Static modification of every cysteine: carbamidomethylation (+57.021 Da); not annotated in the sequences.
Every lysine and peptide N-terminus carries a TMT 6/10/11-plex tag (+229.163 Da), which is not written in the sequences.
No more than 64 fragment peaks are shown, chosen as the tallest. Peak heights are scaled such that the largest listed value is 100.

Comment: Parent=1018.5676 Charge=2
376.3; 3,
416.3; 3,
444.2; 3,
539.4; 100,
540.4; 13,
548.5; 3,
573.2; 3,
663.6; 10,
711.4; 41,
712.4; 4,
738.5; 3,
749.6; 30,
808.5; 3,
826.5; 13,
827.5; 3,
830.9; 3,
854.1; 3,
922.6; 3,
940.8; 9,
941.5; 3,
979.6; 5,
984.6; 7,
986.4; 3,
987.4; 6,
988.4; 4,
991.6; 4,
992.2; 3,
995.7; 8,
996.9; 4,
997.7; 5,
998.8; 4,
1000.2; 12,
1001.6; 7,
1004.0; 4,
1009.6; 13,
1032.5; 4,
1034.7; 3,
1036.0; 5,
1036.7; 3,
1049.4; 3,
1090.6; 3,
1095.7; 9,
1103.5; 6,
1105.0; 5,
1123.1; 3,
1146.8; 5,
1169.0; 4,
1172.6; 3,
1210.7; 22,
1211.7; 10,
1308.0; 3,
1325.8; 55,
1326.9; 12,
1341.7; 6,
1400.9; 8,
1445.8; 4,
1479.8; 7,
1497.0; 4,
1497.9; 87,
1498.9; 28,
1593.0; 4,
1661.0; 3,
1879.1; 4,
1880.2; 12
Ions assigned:
y(1): 376.3
a(2): 416.3
b(2): 444.2
y(2): 539.4
y(2) 13C: 540.4
b(7)^2: 663.6
y(4): 711.4
y(4) 13C: 712.4
b(4): 738.5
b(9)^2: 749.6
y(5)-H2O: 808.5
y(5): 826.5
y(5) 13C: 827.5
y(6): 941.5
parent-H2O^2: 1009.6
b(5): 1095.7
b(6): 1210.7
b(6) 13C: 1211.7
b(7): 1325.8
b(7) 13C: 1326.9
y(8): 1445.8
b(9)-H2O: 1479.8
b(9): 1497.9
b(9) 13C: 1498.9
y(9): 1593.0
b(10): 1661.0
Top hit: TIFFKDDGN[+0.9840]YK (very strong)
Formula: C87[13C]12H149N16[15N]3O26; Monoisotopic mass: 2035.1235 Da; Explained intensity: 73%; Protein match: Green fluorescent protein (GFP, P42212); Measured neutral mass: 2035.121 Da

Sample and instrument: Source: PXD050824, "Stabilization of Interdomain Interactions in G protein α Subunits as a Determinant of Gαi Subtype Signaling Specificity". Organism(s): Homo sapiens. The peptides result from digestion with trypsin. Instrument used: Orbitrap Fusion. Fragmentation used: CID. Fragment m/z values are accurate only to about 0.5.